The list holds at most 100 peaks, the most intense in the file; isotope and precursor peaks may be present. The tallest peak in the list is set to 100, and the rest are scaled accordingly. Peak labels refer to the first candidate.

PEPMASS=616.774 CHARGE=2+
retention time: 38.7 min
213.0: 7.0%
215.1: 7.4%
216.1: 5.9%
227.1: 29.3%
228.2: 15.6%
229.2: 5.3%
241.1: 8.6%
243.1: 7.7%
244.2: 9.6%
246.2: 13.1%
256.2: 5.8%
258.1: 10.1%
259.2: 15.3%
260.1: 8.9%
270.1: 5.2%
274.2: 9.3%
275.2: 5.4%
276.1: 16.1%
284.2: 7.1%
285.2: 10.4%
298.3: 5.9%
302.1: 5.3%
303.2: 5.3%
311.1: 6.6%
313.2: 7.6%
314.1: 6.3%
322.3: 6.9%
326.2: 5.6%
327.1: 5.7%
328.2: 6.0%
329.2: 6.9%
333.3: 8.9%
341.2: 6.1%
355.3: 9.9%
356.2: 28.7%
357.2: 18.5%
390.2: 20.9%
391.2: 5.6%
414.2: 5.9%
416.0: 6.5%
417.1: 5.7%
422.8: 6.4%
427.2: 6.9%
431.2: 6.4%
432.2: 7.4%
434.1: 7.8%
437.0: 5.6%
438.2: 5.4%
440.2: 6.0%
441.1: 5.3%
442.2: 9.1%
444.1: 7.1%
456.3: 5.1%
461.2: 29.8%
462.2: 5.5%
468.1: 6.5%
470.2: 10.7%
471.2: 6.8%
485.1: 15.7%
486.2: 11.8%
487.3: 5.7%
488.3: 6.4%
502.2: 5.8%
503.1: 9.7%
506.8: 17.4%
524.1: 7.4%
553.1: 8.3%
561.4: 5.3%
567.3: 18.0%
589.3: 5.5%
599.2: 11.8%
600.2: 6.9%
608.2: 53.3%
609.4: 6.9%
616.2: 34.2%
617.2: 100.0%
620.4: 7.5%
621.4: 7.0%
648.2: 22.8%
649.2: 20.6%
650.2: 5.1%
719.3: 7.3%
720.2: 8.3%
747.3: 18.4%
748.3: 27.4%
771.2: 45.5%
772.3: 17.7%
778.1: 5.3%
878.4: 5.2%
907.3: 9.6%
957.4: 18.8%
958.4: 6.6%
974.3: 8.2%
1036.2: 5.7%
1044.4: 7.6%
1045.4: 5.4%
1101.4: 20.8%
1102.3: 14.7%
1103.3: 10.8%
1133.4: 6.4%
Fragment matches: [(771.2, "y_7"), (461.2, "y_5"), (390.2, "y_4"), (1101.4, "y_10"), (957.4, "y_8"), (276.1, "y_2"), (1102.3, "y_10 isotope"), (258.1, "y_2-H2O or b_3-H2O"), (434.1, "a_4"), (1044.4, "y_9"), (444.1, "b_4-H2O"), (958.4, "y_8 isotope"), (391.2, "y_4 isotope"), (1045.4, "y_9 isotope")]
ID: MGSWYFAGGEK (almost certain)
Modifications: none
Molecular formula: C57H77N13O16S
Theoretical neutral mass: 1231.5332 Da
Intensity explained: 19%
Bond coverage: 7 of 10
Organism: Bacillus subtilis
Neutral mass: 1231.533 Da
Residues whose order the peaks leave open: Y5-F6, E10-K11

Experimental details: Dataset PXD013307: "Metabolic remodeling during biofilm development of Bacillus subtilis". The origin of the sample is Bacillus subtilis subsp. subtilis NCIB 3610 = ATCC 6051 = DSM 10. Recorded for this sample: strain: NCIB 3610; material: pellicle biofilm cells; time: 28 h. Enzyme used for proteolysis: trypsin. Ions fragmented via HCD. Low-resolution MS/MS; allow 0.5 m/z on fragment masses.